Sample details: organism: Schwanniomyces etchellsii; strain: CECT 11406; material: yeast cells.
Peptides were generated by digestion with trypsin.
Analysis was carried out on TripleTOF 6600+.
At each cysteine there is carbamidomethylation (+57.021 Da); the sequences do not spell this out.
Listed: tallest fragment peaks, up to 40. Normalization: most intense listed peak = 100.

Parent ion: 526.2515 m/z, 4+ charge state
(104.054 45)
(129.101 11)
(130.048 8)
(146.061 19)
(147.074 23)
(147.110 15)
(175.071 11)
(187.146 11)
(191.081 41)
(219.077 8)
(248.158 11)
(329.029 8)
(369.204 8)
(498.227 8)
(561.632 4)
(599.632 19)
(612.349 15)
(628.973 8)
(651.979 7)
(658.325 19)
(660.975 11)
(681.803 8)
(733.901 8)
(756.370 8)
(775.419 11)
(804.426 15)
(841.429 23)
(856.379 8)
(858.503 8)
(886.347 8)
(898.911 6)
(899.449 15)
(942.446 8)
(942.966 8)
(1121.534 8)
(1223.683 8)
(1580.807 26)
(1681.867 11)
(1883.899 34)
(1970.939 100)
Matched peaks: y7 858.50, y13 1580.81, y14 +T 1681.87, y14++ 841.43, y15+++ +D 599.63, y16 +S 1883.90, y16++ 942.45, y17 +S 1970.94, b2 +MS 219.08, y1-H2O 129.10, a2 191.08, internal SS-CO 147.07, internal SS 175.07, immonium M 104.05
Putative IDs:
#1 MSSDTDNEHQVIREEALK (prob. 90%)
PTMs: none
Elemental formula: C85H140N26O34S
Calculated mass: 2100.9746 Da
Mass error: +1.1 ppm
Matched intensity: 59%
Cleavages seen: 6 of 17
Stretches of unproven order: D6-V11, I12-K18